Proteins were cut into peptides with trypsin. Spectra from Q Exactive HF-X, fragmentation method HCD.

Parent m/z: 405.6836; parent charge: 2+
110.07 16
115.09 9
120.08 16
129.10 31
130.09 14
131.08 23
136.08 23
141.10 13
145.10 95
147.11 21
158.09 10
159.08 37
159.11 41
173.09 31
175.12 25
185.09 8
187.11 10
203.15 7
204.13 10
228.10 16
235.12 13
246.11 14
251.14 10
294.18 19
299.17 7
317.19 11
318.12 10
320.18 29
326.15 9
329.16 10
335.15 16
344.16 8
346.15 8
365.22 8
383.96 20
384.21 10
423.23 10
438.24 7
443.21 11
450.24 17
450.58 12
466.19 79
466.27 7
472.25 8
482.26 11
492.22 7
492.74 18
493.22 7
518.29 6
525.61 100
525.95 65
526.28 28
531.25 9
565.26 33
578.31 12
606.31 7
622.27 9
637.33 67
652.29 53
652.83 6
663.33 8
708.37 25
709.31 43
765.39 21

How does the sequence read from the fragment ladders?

Charge 2+ and m/z 405.6836 put the neutral mass of the precursor at 809.353 Da.

The y ions, taken from the C-terminus, build up from water plus a proton (19.018):
y1 175.12: +156.10 = R
y2 335.15: +160.03 = C(+57.02)
y3 466.19: +131.04 = M
y4 565.26: +99.07 = V
y5 652.29: +87.03 = S
y6 709.31: +57.02 = G
Mass difference, last y ion to MH+: 101.05 = T

Reading the b ions from the N-terminus, with a proton (1.007) as the start:
b2 159.08: +158.07 = a gap that could be A + S, or G + T
b3 246.11: +87.03 = S

Answer: the peptide is TGSVMC(cam)R, with calculated mass 809.352 Da.

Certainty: 99%
Fragment assignments:
m/z 131.08: a2
m/z 158.09: y1-NH3
m/z 159.08: b2
m/z 175.12: y1
m/z 228.10: b3-H2O
m/z 246.11: b3
m/z 318.12: y2-NH3
m/z 335.15: y2
m/z 346.15: y6-H2O^2
m/z 466.19: y3
m/z 565.26: y4
m/z 652.29: y5
m/z 709.31: y6